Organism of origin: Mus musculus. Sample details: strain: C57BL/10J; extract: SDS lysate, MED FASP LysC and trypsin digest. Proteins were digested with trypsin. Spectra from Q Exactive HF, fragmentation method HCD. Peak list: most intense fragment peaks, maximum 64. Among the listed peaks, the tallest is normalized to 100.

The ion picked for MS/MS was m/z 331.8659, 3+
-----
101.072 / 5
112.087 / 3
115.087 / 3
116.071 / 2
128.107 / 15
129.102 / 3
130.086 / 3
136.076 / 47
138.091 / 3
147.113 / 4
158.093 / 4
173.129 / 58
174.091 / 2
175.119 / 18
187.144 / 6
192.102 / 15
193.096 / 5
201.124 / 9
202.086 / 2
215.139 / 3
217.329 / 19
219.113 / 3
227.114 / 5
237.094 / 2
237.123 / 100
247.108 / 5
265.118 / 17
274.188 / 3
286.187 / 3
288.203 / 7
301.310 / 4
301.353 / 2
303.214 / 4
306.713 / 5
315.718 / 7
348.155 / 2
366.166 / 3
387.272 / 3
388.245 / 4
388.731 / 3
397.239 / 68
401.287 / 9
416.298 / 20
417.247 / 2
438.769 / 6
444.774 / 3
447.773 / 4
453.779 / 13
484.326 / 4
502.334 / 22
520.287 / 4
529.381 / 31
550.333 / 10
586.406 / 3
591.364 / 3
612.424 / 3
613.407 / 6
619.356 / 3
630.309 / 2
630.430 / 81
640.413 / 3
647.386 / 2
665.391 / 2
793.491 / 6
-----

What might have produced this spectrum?
SLSRYLVR
Estimated probability: 99%
Lower-ranked matches: -

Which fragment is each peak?
  175.119 y1
  274.188 y2
  387.272 y3
  550.333 y4
  397.239 y6^2
  453.779 y7^2
  201.124 b2
  158.093 y1-NH3
  444.774 y7-H2O^2
  173.129 a2
  520.287 int LSRY
  112.087 imm R-NH3
  136.076 imm Y
Probable second peptide in the scan: VTYTLLRK, 3+, precursor 331.87. Ions: y1 147.113, y2 303.214, y3 416.298, y4 529.381, y5 630.430, y6 793.491